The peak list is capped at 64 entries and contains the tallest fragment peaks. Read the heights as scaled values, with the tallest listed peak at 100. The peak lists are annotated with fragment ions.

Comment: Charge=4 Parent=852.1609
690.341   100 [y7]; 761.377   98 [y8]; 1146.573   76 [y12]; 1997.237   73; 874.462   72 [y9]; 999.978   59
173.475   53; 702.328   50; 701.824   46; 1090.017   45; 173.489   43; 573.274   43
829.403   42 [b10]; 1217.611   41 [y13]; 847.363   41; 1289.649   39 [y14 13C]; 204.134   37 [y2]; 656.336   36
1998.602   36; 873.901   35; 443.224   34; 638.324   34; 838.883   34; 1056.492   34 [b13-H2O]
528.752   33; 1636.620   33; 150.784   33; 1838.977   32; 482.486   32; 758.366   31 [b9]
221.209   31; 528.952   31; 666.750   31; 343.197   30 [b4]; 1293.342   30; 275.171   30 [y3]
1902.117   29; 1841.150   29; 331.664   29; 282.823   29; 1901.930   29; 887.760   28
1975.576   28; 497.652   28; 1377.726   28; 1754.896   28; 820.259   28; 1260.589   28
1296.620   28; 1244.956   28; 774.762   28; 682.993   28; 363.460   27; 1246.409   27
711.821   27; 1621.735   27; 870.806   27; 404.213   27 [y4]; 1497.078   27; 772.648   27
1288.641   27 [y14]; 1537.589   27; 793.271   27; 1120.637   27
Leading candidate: AAVTDATGAASSAAADAMAAATGAAAAAGSQLASAQEAGK
Conf.: highly likely
Other possibilities: none close
PTMs: none
Molecular formula: C137H229N43O56S
Monoisotopic mass: 3404.6114 Da
Error: +0.9 ppm
Share of listed intensity explained: 29%
Bond coverage: 12 of 39
Protein: Uncharacterized protein (CHLRE_06g263250v5, A0A2K3DMT2)
Species: Chlamydomonas reinhardtii
Measured neutral mass: 3404.614 Da

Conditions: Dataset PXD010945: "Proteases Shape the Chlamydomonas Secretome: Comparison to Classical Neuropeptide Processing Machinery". The sample originates from Chlamydomonas reinhardtii. The sample: material: soluble secretome of mating gametes; extract: SDS-PAGE gel slice, tryptic digest. Proteolytic enzyme: trypsin. Acquisition instrument: Orbitrap Fusion.